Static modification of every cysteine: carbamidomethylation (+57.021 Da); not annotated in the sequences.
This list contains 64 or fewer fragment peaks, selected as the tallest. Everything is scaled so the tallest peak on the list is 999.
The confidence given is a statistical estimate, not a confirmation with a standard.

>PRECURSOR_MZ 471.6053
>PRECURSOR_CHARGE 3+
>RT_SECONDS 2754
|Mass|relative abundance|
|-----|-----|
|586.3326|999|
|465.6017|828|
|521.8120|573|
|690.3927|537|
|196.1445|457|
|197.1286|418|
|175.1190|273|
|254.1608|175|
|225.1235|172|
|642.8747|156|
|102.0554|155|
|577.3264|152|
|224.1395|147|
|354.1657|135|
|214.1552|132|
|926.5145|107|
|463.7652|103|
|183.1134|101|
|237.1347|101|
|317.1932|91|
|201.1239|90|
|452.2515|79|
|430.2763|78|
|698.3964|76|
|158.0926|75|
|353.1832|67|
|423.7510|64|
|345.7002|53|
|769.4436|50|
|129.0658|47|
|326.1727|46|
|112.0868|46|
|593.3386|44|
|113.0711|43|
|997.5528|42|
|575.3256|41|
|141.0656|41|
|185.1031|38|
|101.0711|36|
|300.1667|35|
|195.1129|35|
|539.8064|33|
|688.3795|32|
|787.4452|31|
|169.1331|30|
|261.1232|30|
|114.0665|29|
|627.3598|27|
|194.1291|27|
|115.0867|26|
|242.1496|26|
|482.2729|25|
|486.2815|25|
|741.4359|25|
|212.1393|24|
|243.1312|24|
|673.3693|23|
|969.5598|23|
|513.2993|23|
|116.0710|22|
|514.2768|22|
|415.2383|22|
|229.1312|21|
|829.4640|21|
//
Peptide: QLEVPRPYIAAR - 99%
Formula: C64H105N19O17
Calculated mass: 1411.7936 Da
Precursor mass error: +0.3 ppm
Matched intensity: 82%
Backbone bonds with an ion: 9 of 11
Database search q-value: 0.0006
Precursor neutral mass: 1411.794 Da
Ion assignments: 101.0711 [a1] | 102.0554 [immonium E] | 112.0868 [immonium R-NH3] | 158.0926 [y1-NH3] | 169.1331 [internal VP-CO] | 175.1190 [y1] | 197.1286 [internal VP] | 214.1552 [a2] | 224.1395 [b2-H2O] | 225.1235 [b2-NH3] | 229.1312 [y2-NH3] | 242.1496 [b2] | 254.1608 [internal PR] | 261.1232 [internal PY] | 300.1667 [y3-NH3] | 317.1932 [y3] | 326.1727 [internal EVP] | 345.7002 [y6 2+] | 353.1832 [b3-H2O] | 354.1657 [b3-NH3] | 415.2383 [y7-NH3 2+] | 423.7510 [y7 2+] | 430.2763 [y4] | 452.2515 [b4-H2O] | 463.7652 [y8-NH3 2+] | 465.6017 [p-H2O 3+] | 482.2729 [internal EVPR] | 513.2993 [y9-NH3 2+] | 514.2768 [internal PRPY] | 521.8120 [y9 2+] | 539.8064 [b9-H2O 2+] | 575.3256 [b10-H2O 2+] | 577.3264 [y10-H2O 2+] | 586.3326 [y10 2+] | 593.3386 [y5] | 627.3598 [internal PRPYI] | 642.8747 [y11 2+] | 673.3693 [y6-NH3] | 690.3927 [y6] | 698.3964 [internal PRPYIA] | 829.4640 [y7-NH3] | 926.5145 [y8-NH3]

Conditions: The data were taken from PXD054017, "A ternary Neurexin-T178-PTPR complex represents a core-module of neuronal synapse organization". The study's record names Mus musculus and Rattus norvegicus. Experimental condition: genotype: T178B knockdown (shRNA); treatment: affinity purification with anti-PTPRS; method: Q Exactive HF-X, HCD top25. The sample was digested using trypsin.